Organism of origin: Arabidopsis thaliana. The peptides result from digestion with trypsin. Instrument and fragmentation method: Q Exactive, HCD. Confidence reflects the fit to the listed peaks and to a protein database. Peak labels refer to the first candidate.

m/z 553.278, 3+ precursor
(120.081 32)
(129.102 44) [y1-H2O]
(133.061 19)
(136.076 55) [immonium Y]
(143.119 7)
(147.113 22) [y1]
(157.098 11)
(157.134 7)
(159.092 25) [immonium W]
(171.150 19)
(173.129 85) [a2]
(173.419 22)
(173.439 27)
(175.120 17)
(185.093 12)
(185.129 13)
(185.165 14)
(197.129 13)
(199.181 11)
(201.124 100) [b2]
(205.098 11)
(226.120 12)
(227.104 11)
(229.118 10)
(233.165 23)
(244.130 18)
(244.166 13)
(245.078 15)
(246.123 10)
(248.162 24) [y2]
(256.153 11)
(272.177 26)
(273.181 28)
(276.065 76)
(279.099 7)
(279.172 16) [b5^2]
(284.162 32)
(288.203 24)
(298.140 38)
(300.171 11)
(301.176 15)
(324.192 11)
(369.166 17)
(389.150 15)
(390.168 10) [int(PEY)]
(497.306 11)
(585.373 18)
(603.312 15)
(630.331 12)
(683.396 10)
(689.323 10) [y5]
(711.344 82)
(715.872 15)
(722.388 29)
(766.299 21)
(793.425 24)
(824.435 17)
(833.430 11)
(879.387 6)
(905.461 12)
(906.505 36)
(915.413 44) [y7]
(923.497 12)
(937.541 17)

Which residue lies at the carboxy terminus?
K (lysine).

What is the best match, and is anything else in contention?
ISLDKWPEYYDTK
Match probability: 0.98
Other possibilities: none in contention

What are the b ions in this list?
b2 and b5.

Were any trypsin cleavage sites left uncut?
1: after K5.

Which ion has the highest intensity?
Ion b2 is the peak at m/z 201.124: the first 2 residues (IS), charge 1+.

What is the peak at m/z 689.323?
The ion y5 gives the peak at m/z 689.323; it corresponds to the last 5 residues (YYDTK), charge 1+.